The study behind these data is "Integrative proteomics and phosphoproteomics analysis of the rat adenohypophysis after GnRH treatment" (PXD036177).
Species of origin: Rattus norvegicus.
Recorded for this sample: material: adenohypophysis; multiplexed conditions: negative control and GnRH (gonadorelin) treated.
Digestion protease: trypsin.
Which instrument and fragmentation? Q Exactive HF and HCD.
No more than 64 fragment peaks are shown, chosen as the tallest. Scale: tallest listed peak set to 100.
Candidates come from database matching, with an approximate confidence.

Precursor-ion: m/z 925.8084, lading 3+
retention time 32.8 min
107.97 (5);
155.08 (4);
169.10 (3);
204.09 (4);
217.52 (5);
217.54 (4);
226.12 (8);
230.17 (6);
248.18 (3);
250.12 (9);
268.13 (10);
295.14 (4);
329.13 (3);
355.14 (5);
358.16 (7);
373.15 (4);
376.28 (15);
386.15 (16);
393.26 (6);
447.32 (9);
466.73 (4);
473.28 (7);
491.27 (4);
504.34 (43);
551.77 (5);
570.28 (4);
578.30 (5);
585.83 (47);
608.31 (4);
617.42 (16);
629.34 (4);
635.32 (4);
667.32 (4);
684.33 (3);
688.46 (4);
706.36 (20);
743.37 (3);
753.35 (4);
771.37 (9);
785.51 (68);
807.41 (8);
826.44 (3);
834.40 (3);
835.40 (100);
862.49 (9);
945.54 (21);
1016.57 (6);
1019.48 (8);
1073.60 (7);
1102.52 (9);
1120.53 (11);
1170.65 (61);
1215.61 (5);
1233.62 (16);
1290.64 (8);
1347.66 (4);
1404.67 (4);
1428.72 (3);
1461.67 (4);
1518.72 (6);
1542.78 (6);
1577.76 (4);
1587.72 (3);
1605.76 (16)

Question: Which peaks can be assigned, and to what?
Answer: {"y1 +K[+229.1629]": 376.28, "y2 +A": 447.32, "y3 +G": 504.34, "y4 +L": 617.42, "y5 +A": 688.46, "y6 +P": 785.51, "y6++": 393.26, "y7 +C[+57.0215]": 945.54, "y7++": 473.28, "y8 +A": 1016.57, "y9 +G": 1073.60, "y10 +P": 1170.65, "y10++": 585.83, "y11++ +S": 629.34, "y16": 1542.78, "b3 +[+229.1629]-SSS": 491.27, "b4 +S": 578.30, "b5 +G": 635.32, "b6 +A": 706.36, "b7 +E": 835.40, "b9 +PS": 1019.48, "b10 +T": 1120.53, "b11 +L": 1233.62, "b12 +G": 1290.64, "b13 +G": 1347.66, "b14 +G": 1404.67, "b16 +GG": 1518.72, "b17 +S": 1605.76, "b10-H2O": 1102.52, "b11-H2O": 1215.61, "a7": 807.41, "a17": 1577.76, "internal PG": 155.08, "internal PA": 169.10, "internal PGA": 226.12, "internal AC[+57.0215]P": 329.13, "internal PGAC[+57.0215]": 386.15, "intact tag": 230.17}

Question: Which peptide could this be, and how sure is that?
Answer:
1. [+229.1629]-SSSSGAEPSTLGGGGGSPGAC[+57.0215]PALGAK[+229.1629] (almost certain)

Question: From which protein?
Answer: Reticulon-3 (Rtn3, Q6RJR6), residues 15 to 41.

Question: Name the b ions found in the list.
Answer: b3, b4, b5, b6, b7, b9, b10, b11, b12, b13, b14, b16 and b17.

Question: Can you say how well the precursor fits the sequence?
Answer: The theoretical m/z is 925.8043, which gives an error of +4.4 ppm.

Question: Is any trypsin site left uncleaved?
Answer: It has none.